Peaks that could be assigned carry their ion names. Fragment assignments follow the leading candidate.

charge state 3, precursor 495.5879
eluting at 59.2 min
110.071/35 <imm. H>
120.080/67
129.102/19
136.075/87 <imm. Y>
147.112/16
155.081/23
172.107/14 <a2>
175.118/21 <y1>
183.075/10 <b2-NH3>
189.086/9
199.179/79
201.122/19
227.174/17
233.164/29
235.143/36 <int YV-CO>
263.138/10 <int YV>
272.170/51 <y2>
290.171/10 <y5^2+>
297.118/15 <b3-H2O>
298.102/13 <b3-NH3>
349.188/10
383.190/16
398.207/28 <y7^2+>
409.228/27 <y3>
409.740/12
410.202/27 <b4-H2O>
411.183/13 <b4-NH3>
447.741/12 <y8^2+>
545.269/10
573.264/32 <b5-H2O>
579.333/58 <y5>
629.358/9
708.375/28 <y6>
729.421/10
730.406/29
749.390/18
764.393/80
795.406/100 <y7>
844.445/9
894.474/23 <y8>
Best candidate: QADLYVSEGLHPR (0.99)
Modified residues: none
Formula: C65H101N19O21
Calculated monoisotopic mass: 1483.7419 Da
Error: -0.0 ppm
Matched intensity: 57%
Bond coverage: 7 of 12
Protein: Chaperonin containing TCP1, subunit 6A (zeta 1) (CCT6B, A0A671X5C7)
Residues: 118-130
Measured neutral mass: 1483.742 Da

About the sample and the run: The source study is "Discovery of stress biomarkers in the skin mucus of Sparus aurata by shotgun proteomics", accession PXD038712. This one is from Sparus aurata. The sample: material: skin mucus; treatment: hypoxia. Digestion of the proteins employed trypsin. Which instrument? Q Exactive.